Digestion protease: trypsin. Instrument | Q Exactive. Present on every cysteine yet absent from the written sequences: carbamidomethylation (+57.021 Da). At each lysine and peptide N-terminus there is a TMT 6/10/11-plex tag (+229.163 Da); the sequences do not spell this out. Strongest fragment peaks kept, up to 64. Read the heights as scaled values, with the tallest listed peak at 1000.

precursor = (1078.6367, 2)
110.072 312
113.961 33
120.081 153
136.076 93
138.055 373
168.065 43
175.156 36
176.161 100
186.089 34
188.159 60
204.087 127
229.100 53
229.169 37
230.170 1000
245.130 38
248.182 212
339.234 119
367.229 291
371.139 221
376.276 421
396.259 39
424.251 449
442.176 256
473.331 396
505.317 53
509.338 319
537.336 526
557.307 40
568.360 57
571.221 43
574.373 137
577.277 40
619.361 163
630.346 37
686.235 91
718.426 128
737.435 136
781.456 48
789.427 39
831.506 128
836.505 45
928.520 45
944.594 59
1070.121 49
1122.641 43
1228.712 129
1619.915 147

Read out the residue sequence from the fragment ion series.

Precursor at m/z 1078.6367 and 2+, hence neutral mass 2155.259 Da.

y ladder (C-terminus first), start = water + proton (19.018):
y1 376.276: +357.258 = K(+229.16)
y2 505.317: +129.041 = E
y3 619.361: +114.044 = N
y4 718.426: +99.065 = V
y5 831.506: +113.080 = L/I
y6 944.594: +113.088 = L/I
y? 1619.915: +675.321 = residues left unassigned
Delta mass, final y ion to intact peptide (MH+): 536.35 = residues left unassigned

b ladder, starting at 1.007 for a proton, read from the N-terminus:
b1 367.229: +366.222 = H with the terminal +229.16
b2 424.251: +57.022 = G
b3 537.336: +113.085 = L/I
b5 781.456: +244.120 = a gap (could be F + P, or L/I + M, in either order)
b6 928.520: +147.064 = F

Joining the ladders at b 928.520 and y 944.594: 284.16 = a gap (could be Q + R, in either order)

Result: HGL<gap 244.120>F<gap 284.16>LLVNEK, incomplete where a mass is shown. L stands for leucine or isoleucine, which have the same mass.

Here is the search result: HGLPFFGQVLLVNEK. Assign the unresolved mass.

- PF: calculated 244.121, observed 244.120
- GQV: calculated 284.148, observed 284.16
Whole peptide: calculated 2155.256 Da, measured 2155.259.

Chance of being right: 99%
Fragment annotation: intact tag 230.170; b3 537.336; b2 424.251; y1 376.276; a3 509.338; imm. H 110.072; b1 367.229; y3 619.361; imm. F 120.081; y12 1619.915; y5 831.506; y4 718.426; a1 339.234; y6 944.594; y2 505.317; prec-17^2+ 1070.121; b5 781.456; b6 928.520; b8^2+ 557.307; int(PFFGQ) 577.277; a2 396.259; int(PF) 245.130; int(GQ) 186.089